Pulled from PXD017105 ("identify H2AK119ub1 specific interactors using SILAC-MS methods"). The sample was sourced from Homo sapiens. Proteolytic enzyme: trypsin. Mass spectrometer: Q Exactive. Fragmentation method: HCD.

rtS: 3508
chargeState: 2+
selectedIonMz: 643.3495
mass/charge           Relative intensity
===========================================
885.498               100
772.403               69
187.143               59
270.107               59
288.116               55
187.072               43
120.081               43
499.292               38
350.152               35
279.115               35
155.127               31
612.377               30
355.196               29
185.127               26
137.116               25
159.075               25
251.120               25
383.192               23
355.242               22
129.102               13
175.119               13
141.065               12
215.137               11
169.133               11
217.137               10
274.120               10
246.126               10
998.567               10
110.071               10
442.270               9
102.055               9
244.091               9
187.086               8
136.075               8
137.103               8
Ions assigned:
mz,ion
137.116,y1-H2O
155.127,y1
159.075,a2
187.072,b2
187.143,internal-TI-CO
215.137,internal-TI
246.126,internal-LC[+57.0215]-CO
270.107,b3-H2O
274.120,internal-LC[+57.0215]
288.116,b3
355.242,y3
383.192,b4-H2O
442.270,y4
499.292,y5
612.377,y6
772.403,y7
885.498,y8
998.567,y9
Match: ADTILC[+57.0215]LGSSLK[+8.0142] [confident, 99%]
Modified residues: carbamidomethylation on C6 and a heavy SILAC label on K12
Precursor mass error: +0.4 ppm
Matched intensity: 68%
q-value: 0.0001
From protein: NAD-dependent protein deacetylase sirtuin-7 (SIRT7, Q9NRC8)
Species: Homo sapiens
Order not fixed by the main ion series: A1-D2, S10-L11